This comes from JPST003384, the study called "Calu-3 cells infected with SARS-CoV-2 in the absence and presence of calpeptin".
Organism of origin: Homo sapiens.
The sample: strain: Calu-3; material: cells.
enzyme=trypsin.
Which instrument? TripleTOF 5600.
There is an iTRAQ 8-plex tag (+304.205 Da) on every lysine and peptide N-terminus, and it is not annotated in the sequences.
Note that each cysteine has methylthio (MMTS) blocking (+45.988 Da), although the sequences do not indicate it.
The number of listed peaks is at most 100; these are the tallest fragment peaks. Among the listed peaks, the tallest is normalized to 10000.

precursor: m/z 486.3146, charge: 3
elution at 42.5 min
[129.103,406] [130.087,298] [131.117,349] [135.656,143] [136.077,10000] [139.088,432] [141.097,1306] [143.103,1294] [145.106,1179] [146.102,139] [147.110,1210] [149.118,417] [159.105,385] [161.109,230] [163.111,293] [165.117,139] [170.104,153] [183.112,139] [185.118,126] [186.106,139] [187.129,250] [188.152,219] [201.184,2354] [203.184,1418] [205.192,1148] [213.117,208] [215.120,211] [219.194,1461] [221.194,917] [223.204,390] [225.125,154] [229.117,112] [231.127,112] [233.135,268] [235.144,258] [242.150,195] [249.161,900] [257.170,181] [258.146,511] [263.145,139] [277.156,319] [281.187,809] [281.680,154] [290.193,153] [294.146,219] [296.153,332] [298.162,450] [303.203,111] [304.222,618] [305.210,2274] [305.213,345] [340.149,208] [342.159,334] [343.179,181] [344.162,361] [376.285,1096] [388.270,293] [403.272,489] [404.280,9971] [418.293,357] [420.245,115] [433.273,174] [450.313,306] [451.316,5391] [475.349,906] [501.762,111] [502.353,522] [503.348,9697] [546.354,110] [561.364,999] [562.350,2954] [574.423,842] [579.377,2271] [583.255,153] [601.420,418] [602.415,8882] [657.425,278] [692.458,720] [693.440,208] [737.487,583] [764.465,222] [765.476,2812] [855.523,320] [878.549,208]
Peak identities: 451.32 = y1, 579.38 = y2, 290.19 = y2²⁺, 692.46 = y3, 855.52 = y4, 404.28 = b1, 503.35 = b2, 602.42 = b3, 765.48 = b4, 878.55 = b5, 561.36 = y2-H2O, 562.35 = y2-NH3, 281.68 = y2-NH3²⁺, 376.29 = a1, 475.35 = a2, 574.42 = a3, 737.49 = a4, 242.15 = int(LQ), 249.16 = int(YL-CO), 277.16 = int(YL), 136.08 = Y immonium, 305.21 = whole tag
Sequences that fit: {"VVVYLQK": "99%"}
Modified residues: only the fixed ones | Calculated monoisotopic mass: 1455.9275 Da | Error: -3.8 ppm | Cleavages seen: 6 of 6 | Protein match: Dipeptidyl peptidase 1 (CTSC, P53634) | Protein positions: 64-70 | Observed mass: 1455.922 Da | Stretches of unproven order: none